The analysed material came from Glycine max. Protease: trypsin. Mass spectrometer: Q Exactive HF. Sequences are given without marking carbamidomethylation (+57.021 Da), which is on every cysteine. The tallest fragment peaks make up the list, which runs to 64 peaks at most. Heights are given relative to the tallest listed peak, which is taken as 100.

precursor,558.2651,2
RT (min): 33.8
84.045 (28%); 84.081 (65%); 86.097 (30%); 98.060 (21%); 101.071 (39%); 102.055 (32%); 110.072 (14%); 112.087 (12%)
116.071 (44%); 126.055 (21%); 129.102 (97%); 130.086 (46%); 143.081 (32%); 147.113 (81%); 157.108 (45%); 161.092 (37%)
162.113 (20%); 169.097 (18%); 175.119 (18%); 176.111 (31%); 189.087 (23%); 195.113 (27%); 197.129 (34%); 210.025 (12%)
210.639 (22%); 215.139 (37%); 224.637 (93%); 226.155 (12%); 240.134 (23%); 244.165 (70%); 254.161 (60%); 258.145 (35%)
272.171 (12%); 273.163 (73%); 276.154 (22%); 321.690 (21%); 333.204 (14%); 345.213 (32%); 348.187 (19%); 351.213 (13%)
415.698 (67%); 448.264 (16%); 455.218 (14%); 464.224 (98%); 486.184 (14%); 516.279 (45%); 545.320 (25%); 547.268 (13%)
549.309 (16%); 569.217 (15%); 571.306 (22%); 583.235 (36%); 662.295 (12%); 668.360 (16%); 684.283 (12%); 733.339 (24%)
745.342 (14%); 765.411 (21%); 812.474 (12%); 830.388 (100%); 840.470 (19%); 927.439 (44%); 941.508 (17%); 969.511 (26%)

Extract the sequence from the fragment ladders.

Precursor record: m/z 558.2651 | charge 2+ | neutral mass 1114.516 Da.

For the y series, read from the C-terminus and start from water plus a proton (19.018):
y1 147.113: +128.095 = K
y2 244.165: +97.052 = P
y3 345.213: +101.048 = T
y5 547.268: +202.055 = a mass that would fit D + S
y6 662.295: +115.027 = D
y7 733.339: +71.044 = A
y8 830.388: +97.049 = P
y9 927.439: +97.051 = P
From the end of the y ladder to the whole peptide (MH+): 188.08 = a mass that would fit S + T

Reading, N- to C-terminus: [188.08]PPAD[202.055]TPK (unresolved stretches are given as masses).

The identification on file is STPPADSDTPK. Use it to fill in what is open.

188.08: ST, 188.080 by calculation
202.055: SD, 202.059 by calculation
Whole peptide: calculated 1114.514 Da, measured 1114.516.

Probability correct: 0.99
Identified fragments: 84.081 imm(K-NH3), 129.102 y1-H2O, 130.086 y1-NH3, 147.113 y1, 161.092 a2, 189.087 b2, 226.155 y2-H2O, 244.165 y2, 258.145 a3, 345.213 y3, 415.698 y8(2+), 455.218 y9-H2O(2+), 464.224 y9(2+), 486.184 internal PADSD, 547.268 y5, 583.235 internal PPADSD, 662.295 y6, 733.339 y7, 830.388 y8, 927.439 y9
Looks chimeric with: RPPPPPPTEK (2+), giving 254.161 b2, 276.154 y2, 351.213 b3, 448.264 b4, 545.320 b5, 571.306 y5, 668.360 y6, 765.411 y7, 840.470 b8, 969.511 b9